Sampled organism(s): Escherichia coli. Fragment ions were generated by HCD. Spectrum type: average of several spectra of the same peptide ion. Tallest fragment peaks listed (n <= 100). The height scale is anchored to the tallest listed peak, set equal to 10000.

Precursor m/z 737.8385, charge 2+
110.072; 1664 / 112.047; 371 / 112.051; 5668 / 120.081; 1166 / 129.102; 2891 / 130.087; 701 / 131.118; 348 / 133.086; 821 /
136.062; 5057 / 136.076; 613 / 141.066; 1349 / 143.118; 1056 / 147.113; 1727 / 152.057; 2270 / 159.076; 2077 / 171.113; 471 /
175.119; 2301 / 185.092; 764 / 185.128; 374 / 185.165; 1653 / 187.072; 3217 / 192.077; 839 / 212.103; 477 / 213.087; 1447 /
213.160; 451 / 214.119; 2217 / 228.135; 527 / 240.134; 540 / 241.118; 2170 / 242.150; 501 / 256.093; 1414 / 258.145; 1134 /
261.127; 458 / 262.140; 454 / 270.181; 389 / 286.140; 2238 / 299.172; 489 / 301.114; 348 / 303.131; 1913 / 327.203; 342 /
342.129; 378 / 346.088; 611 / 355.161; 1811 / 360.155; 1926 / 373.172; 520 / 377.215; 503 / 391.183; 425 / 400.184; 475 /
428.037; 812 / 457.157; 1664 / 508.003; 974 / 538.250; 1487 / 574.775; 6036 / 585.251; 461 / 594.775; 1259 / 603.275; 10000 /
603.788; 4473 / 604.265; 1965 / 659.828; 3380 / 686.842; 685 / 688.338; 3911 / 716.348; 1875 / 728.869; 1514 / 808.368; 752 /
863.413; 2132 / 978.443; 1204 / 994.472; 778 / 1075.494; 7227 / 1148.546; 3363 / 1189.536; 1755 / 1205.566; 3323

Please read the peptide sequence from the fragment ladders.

The neutral mass of the precursor (m/z 737.8385, 2+) is 1473.662 Da.

With water plus a proton (19.018) as the starting point, the y ladder from the C-terminus reads:
y1 147.113: +128.095 = K
y2 262.140: +115.027 = D
y3 391.183: +129.043 = E
y? 716.348: +325.165 = residues not identified by this step
y? 863.413: +147.065 = F
y? 978.443: +115.030 = D
y? 1075.494: +97.051 = P
y? 1189.536: +114.042 = N
Remainder from the last y ion to MH+: 285.13 = tentatively E + R, or V + W, order unknown

b series, read from the N-terminus, beginning at a proton (1.007):
b? 187.072: +186.065 = tentatively W, or A + D, or E + G, order unknown
b? 286.140: +99.068 = V
b? 400.184: +114.044 = N

Combined: [186.065 Da]VNPDF[325.165 Da]EDK. These steps give only the mass of each gap.

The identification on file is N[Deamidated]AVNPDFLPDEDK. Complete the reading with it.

N[Deamidated]A accounts for the 186.065 gap (calc. 186.064).
LPD accounts for the 325.165 gap (calc. 325.164).
Its calculated mass is 1473.662 Da, and the precursor gives 1473.662.

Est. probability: 99%
Peaks accounted for: 1075.49 y9; 187.07 b2; 129.10 y1-H2O; 286.14 b3; 863.41 y7; 159.08 a2; 360.16 PDF internal; 716.35 y6; 1189.54 y10; 147.11 y1; 457.16 PDED internal; 538.25 y9^2; 978.44 y8; 120.08 imm. F; 258.15 a3; 130.09 y1-NH3; 373.17 y3-H2O; 400.18 b4; 585.25 y5-H2O; 262.14 y2; 391.18 y3; 342.13 PDE internal